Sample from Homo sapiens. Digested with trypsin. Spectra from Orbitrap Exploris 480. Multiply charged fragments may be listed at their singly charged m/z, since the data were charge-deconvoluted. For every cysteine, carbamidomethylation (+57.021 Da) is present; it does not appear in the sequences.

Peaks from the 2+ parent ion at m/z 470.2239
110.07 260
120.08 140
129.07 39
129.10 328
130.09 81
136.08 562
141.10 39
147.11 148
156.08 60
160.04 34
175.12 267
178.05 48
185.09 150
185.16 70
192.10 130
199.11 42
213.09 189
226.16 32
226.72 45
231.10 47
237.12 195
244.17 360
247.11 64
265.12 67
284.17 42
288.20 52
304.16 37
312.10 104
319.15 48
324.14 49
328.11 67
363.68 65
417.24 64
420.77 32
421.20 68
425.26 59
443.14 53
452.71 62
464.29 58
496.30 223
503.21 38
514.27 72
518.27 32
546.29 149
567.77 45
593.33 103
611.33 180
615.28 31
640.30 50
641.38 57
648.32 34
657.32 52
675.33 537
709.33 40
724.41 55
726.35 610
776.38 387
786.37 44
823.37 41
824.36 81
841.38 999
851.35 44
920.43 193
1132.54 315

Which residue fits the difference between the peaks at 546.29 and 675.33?
Observed difference: 129.04. Matching residue: glutamate (E). Residue mass: 129.04.

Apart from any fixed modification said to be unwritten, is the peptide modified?
No, none to report.

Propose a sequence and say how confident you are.
YTEEIER (99%)

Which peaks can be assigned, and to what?
136.08 = imm Y, 175.12 = y1, 237.12 = a2, 247.11 = b2-H2O, 265.12 = b2, 304.16 = y2, 417.24 = y3, 546.29 = y4, 657.32 = y5-H2O, 675.33 = y5, 776.38 = y6

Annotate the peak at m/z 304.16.
The ion y2 gives the peak at m/z 304.16; it corresponds to the last 2 residues (ER), charge 1+.

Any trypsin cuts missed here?
Zero.